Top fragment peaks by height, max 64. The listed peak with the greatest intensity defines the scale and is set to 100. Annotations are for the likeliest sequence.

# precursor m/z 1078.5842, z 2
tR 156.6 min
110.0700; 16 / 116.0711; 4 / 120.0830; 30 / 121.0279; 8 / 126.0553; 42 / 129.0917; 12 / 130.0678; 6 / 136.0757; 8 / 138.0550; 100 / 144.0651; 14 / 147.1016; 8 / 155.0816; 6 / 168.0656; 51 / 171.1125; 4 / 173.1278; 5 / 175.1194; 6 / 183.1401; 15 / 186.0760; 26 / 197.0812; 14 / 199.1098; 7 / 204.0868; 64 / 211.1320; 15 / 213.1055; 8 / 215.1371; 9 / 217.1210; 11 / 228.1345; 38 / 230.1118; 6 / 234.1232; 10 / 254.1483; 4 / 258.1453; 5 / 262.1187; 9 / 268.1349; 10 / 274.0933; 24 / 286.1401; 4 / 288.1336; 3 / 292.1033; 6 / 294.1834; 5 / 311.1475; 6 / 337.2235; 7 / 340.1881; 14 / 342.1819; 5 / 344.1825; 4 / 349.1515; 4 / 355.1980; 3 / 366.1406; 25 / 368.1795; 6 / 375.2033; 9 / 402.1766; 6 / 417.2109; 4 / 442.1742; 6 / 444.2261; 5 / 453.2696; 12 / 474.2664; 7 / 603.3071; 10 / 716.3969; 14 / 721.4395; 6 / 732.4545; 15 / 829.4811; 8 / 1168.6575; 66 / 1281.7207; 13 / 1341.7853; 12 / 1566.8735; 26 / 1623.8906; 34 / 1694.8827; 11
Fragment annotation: 474.2664 is y4; 603.3071 is y5 +E; 716.3969 is y6 +L; 829.4811 is y7 +I; 1168.6575 is y10 +PLE; 1566.8735 is y14; 1623.8906 is y15 +G; 228.1345 is b2 +IN; 375.2033 is b3 +F; 258.1453 is y2-NH3; 444.2261 is b4-H2O; 286.1401 is internal PST; 340.1881 is internal PLE; 349.1515 is internal NFS; 453.2696 is internal LPLE; 120.0830 is imm. F
Suggested sequence: INFSAGPSTLPLEILEQAQK
P(correct): 99%
Next best: none
PTMs: none
Chemical formula: C97H158N24O31
Theoretical neutral mass: 2155.1525 Da
Error: +0.6 ppm
Intensity explained: 30%
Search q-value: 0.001
Neutral mass: 2155.154 Da

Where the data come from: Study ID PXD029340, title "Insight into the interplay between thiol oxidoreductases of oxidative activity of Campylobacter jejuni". The sample was prepared from Campylobacter jejuni subsp. jejuni 81116. The study characterises the oxidative Dsb disulfide-bond system of Campylobacter jejuni, combining structural and biochemical work on two monomeric DsbA proteins. Comparative proteomics of periplasmic extracts compared wild-type cells with a double mutant lacking DsbA1 and C8J_1298, with three biological replicates each, to identify Dsb substrates. Experimental condition: strain: 81116; genome: CP000814; material: cells; extract: periplasmic proteins (osmotic shock, TCA precipitation); medium: BHI with 5% fetal bovine serum; time: 16-18 h; setting: microaerobic, 37 °C. Proteins were digested with trypsin. Analysis was carried out on Q Exactive.